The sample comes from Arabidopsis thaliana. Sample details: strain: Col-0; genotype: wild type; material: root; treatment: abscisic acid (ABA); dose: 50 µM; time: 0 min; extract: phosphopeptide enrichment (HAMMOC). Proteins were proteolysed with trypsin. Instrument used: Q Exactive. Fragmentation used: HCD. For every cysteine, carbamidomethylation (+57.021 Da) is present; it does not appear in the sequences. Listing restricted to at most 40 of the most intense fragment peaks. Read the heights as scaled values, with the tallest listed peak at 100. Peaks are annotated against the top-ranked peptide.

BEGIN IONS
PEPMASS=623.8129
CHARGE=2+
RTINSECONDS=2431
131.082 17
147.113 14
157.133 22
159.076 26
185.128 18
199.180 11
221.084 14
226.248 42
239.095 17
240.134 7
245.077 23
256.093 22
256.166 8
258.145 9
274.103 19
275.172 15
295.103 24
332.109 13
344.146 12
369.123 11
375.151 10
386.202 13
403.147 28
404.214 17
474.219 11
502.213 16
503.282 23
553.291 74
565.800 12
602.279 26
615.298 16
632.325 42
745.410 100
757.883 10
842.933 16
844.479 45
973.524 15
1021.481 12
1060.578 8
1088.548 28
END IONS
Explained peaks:
131.082 → a2
147.113 → y1
159.076 → b2
245.077 → internal DE
256.093 → b3-H2O
258.145 → y2-NH3
274.103 → b3
275.172 → y2
332.109 → internal SDE
344.146 → internal DEV
375.151 → a4
386.202 → y3-H2O
403.147 → b4
404.214 → y3
474.219 → a5
502.213 → b5
503.282 → y4
615.298 → b6
632.325 → y5
745.410 → y6
844.479 → y7
973.524 → y8
1088.548 → y9
Matches:
* ASDEVLEVEQK, probability 99%
Molecular formula: C52H87N13O22
Calculated monoisotopic mass: 1245.6089 Da
Precursor error: +1.9 ppm
Bond coverage: 9 of 10
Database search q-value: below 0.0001
Residues the ladder does not order: A1-S2